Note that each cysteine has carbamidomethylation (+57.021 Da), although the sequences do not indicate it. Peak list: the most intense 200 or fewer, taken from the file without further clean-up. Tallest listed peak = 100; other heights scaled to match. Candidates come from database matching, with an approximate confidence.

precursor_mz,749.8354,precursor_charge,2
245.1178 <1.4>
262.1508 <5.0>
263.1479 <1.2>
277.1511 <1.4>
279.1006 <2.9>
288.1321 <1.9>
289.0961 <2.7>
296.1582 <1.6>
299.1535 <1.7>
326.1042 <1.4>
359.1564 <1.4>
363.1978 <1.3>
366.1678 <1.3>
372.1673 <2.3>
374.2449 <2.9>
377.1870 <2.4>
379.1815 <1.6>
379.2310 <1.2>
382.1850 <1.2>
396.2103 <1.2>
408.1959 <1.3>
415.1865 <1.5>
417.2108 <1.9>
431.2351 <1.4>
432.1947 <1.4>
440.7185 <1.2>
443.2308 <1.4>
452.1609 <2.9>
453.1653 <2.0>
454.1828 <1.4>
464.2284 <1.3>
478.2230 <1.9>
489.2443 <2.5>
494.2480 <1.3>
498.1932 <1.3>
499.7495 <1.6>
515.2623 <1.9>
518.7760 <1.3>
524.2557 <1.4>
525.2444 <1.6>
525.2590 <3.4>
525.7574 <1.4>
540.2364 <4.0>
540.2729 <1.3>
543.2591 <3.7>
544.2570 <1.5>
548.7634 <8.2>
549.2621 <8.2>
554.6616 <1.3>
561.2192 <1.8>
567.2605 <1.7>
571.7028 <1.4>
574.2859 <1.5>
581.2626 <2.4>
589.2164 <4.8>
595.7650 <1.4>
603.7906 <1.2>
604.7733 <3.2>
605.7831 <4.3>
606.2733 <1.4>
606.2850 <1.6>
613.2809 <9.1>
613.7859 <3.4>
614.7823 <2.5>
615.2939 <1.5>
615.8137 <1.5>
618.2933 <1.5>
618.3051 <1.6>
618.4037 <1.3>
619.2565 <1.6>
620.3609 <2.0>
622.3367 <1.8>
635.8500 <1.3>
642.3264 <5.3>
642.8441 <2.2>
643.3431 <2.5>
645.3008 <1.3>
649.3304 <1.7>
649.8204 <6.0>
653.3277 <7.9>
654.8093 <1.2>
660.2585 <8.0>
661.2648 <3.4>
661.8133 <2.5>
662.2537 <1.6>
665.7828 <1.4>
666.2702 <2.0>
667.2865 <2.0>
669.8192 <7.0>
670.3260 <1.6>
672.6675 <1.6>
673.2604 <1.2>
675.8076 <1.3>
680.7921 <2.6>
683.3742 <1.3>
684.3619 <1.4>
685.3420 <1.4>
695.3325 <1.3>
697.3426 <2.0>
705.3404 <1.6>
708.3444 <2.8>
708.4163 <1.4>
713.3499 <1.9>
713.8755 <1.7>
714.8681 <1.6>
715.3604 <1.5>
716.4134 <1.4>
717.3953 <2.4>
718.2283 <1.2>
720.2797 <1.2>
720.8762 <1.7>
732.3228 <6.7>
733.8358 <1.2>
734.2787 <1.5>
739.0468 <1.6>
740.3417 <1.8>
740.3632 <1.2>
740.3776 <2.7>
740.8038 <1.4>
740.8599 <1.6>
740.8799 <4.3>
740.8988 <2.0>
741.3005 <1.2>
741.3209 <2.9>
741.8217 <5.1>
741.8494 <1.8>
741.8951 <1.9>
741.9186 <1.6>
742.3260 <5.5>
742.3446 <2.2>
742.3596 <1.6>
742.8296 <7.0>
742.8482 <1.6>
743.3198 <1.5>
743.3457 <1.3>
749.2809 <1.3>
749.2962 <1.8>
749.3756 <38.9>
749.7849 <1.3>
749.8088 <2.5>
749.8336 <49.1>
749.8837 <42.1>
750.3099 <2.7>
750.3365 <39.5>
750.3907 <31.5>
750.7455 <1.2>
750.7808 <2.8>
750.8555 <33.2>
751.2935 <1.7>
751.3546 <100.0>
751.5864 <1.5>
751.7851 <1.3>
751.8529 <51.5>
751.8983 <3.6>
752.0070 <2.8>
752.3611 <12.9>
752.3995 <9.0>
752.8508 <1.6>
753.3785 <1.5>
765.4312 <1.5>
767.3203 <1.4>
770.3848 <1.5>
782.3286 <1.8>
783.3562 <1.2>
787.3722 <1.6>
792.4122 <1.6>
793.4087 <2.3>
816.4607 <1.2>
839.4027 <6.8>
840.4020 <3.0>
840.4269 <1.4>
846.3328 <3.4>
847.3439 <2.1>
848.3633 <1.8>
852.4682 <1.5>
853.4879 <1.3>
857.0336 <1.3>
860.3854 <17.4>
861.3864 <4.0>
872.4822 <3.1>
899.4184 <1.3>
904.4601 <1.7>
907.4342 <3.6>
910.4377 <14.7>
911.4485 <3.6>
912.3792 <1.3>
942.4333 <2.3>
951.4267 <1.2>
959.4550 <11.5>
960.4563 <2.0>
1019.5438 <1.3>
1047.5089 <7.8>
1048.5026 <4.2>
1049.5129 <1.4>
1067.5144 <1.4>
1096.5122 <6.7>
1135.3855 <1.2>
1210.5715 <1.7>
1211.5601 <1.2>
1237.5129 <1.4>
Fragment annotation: y2 +SR 262.1508 | y4 +YD 540.2364 | y5 +L 653.3277 | y6 +W 839.4027 | y7 +A 910.4377 | y8 +H 1047.5089 | y8^2 524.2557 | y9 +Y 1210.5715 | y9^2 605.7831 | y10^2 +Q 669.8192 | b2 +CQ 289.0961 | b3 +Y 452.1609 | b4 +H 589.2164 | b5 +A 660.2585 | b6 +W 846.3328 | b9 +LYD 1237.5129 | b9^2 619.2565 | a4 561.2192 | precursor-NH3^2 741.3209 | precursor^2 749.8336 | internal YHA 372.1673 | y9^2 M+1 606.2850 | b5 M+1 661.2648 | y10^2 M+1 670.3260 | precursor-NH3^2 M+1 741.8217 | precursor^2 M+1 750.3365 | y6 M+1 840.4020 | b6 M+1 847.3439 | y7 M+1 911.4485
Putative peptide: CQYHAWLYDSR [confident]
Modifications: only the fixed ones
Theoretical neutral mass: 1497.6459 Da
Mass error: +6.9 ppm
Cleavages seen: 8 of 10
Measured neutral mass: 1497.656 Da
Order taken from the database: Y8-D9, S10-R11

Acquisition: The sample material stems from Adineta vaga. Sample details: material: whole animal soluble protein extract. Cleavage enzyme: trypsin. Instrument: timsTOF Pro.